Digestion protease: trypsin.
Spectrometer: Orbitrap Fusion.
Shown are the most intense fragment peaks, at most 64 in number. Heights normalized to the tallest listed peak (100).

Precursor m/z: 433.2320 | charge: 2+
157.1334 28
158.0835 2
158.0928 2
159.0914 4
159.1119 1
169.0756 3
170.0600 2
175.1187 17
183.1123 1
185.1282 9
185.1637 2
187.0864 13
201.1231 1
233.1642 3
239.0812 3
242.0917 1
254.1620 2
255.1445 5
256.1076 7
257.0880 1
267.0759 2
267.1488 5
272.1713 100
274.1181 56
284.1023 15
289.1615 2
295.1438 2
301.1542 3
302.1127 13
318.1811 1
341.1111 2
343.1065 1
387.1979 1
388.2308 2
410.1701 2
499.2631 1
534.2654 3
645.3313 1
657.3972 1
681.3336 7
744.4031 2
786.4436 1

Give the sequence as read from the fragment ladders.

The neutral mass of the precursor (m/z 433.2320, 2+) is 864.449 Da.

Reading from the C-terminal end, the y series starts at water plus a proton (19.018):
y1 175.1187: +156.1009 = R
y2 272.1713: +97.0526 = P
y3 387.1979: +115.0266 = D
y4 534.2654: +147.0675 = F
y5 681.3336: +147.0682 = F
MH+ - last y ion: 184.12 = a gap that fits A + L/I (order open)

So far the sequence reads (184.12 Da)FFDPR, with masses in place of the unread parts.

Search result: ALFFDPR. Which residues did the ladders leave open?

The gap of 184.12 is AL, calculated 184.121.
The whole peptide comes to 864.449 Da, against 864.449 measured.

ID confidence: near certain, 99%
Peak annotations: y(1) (175.1187), y(2) (272.1713), y(3) (387.1979), y(4) (534.2654), y(5) (681.3336), b(2) (185.1282), y(1)-NH3 (158.0928), y(2)-H2O (254.1620), y(2)-NH3 (255.1445), a(2) (157.1334), internal-FF-CO (267.1488), internal-FF (295.1438), internal-FFD (410.1701)